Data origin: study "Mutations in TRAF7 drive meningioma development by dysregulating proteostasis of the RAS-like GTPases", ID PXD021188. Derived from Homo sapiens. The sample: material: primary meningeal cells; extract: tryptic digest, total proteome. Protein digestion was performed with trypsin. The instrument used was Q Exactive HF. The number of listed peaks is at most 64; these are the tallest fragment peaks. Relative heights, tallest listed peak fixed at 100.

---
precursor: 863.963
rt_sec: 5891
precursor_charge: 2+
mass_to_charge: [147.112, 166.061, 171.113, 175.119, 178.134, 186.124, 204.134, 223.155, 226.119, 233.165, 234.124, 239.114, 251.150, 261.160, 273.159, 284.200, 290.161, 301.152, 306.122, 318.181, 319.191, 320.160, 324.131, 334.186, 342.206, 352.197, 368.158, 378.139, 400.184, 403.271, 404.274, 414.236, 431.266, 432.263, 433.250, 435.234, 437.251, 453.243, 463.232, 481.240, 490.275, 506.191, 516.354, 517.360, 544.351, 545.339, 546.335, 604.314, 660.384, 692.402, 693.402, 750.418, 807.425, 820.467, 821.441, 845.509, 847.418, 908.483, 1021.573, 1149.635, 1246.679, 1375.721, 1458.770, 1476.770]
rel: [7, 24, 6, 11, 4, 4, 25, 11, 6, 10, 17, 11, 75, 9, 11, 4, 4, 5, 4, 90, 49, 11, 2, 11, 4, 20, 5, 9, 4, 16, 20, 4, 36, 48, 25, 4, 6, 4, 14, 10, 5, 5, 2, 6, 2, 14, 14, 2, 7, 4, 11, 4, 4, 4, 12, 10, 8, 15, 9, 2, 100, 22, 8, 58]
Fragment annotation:
* 1246.679 = y_11
* 251.150 = b_2
* 1476.770 = y_13
* 1375.721 = y_12
* 352.197 = b_3
* 908.483 = y_8
* 463.232 = b_4-H2O
* 239.114 = int(HT)
* 175.119 = y_1
* 334.186 = b_3-H2O
* 223.155 = a_2
* 481.240 = b_4
* 1021.573 = y_9
* 1458.770 = y_13-H2O
* 226.119 = int(PQ)
* 437.251 = y_3
* 368.158 = int(HTE)
* 750.418 = y_6
* 453.243 = a_4
* 807.425 = y_14++
* 1149.635 = y_10
Match: IHTEPQLSAALEYVR
Posterior probability: 0.99
Modified residues: none
Chemical formula: C77H123N21O24
Intensity explained: 42%
Bond coverage: 10 of 14
Measured neutral mass: 1725.911 Da
Residues whose order the peaks leave open: S8-A9, A10-E12, Y13-V14